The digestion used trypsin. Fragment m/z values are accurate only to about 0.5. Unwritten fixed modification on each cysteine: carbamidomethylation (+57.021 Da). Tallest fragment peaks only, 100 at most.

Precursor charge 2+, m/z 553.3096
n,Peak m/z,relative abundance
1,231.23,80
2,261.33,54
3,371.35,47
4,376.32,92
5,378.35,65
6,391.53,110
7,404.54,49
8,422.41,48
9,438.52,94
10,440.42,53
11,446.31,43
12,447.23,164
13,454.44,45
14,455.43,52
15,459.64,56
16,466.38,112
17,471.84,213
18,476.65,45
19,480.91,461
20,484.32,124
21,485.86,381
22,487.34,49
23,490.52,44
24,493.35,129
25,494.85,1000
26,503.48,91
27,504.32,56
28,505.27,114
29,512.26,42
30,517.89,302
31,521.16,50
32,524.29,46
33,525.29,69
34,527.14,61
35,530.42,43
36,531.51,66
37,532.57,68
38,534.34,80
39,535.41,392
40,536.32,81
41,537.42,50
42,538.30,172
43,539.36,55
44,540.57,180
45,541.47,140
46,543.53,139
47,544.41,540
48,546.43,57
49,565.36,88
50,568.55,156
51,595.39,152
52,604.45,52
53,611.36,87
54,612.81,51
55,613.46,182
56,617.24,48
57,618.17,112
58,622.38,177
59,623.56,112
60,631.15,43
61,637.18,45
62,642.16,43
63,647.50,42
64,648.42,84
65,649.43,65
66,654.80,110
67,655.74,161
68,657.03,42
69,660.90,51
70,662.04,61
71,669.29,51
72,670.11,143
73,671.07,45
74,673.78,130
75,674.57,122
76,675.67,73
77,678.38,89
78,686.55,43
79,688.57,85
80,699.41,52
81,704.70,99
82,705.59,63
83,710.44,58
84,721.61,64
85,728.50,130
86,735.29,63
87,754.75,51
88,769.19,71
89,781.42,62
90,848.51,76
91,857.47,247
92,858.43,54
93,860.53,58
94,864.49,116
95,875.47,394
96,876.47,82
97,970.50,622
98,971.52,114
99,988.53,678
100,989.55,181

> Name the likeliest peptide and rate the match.
EKILEDFIV
Certainty: 99%

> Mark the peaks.
b8++	494.85
b8	988.53
b8-H2O	970.50
parent-H2O++	544.41
b7	875.47
b7-H2O	857.47
b5	613.46
b8 M+1	989.55
y5	622.38
b5-H2O	595.39
b6	728.50
y4	493.35
b4	484.32
b8-H2O M+1	971.52
b4-H2O	466.38
b7 M+1	876.47
y2	231.23
y7	848.51
y3	378.35
b6-H2O	710.44
y5-H2O	604.45
b3	371.35

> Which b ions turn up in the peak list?
b3, b4, b5, b6, b7 and b8.

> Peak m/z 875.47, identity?
m/z 875.47 is assigned as b7, that is, the first 7 residues (EKILEDF), charge 1+.

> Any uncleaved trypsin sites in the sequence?
1; cleavage was missed after K2.